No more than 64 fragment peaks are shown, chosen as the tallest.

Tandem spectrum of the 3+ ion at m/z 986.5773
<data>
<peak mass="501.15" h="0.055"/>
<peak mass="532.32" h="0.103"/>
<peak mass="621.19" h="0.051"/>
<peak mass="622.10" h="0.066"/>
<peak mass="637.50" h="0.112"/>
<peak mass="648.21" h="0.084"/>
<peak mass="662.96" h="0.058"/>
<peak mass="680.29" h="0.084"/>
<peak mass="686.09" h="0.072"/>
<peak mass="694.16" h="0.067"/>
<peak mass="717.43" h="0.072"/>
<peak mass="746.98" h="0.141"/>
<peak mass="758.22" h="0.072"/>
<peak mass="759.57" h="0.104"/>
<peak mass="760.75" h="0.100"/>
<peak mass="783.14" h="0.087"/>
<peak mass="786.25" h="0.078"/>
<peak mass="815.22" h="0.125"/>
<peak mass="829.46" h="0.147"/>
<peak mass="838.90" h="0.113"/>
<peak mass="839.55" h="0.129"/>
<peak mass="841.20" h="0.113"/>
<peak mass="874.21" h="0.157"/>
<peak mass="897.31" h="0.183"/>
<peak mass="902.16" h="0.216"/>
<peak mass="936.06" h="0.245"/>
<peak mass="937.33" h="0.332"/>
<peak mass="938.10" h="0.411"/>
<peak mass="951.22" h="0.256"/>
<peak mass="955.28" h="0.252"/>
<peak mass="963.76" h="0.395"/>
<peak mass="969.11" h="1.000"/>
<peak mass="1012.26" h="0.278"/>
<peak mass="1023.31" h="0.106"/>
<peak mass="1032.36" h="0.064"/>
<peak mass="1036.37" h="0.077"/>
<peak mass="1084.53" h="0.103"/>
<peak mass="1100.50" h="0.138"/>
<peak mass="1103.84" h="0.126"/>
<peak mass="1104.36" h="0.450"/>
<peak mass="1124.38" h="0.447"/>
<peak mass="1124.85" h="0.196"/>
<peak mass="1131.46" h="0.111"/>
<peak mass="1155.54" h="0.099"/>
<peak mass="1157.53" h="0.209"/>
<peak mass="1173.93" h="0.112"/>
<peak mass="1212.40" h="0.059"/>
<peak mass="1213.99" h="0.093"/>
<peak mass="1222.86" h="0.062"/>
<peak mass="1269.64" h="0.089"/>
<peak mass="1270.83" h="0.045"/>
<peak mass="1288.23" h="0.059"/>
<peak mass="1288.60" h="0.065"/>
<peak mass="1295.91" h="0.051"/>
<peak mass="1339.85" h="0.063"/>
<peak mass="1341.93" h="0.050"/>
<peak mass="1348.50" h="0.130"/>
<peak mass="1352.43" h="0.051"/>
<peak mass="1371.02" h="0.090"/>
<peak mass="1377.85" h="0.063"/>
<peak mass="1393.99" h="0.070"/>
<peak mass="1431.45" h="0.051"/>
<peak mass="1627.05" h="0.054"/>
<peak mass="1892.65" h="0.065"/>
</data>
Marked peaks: 532.32 y5, 829.46 y8 +ALI, 1100.50 b24(2+), 1157.53 b25(2+) +L, 1213.99 b26(2+) +I, 1269.64 b14-H2O, 841.20 b19-H2O(2+), 1339.85 b29-H2O(2+)
Hits:
#1 YIGAGISTIGLLGAGIGIAIVFAALINGVSR: possible

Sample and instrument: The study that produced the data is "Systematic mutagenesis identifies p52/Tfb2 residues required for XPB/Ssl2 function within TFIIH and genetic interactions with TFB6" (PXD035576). In terms of species, the sample is from Saccharomyces cerevisiae. Sample details: material: Rad3-protein A immunoprecipitate (TFIIH) from whole-cell extract; medium: CSM minus leucine; extract: IgG pull-down, TEV elution, trypsin digest. The peptides come from proteins digested with trypsin. Analysis was carried out on Orbitrap Eclipse. MS2 resolution: low (0.5 m/z tolerance).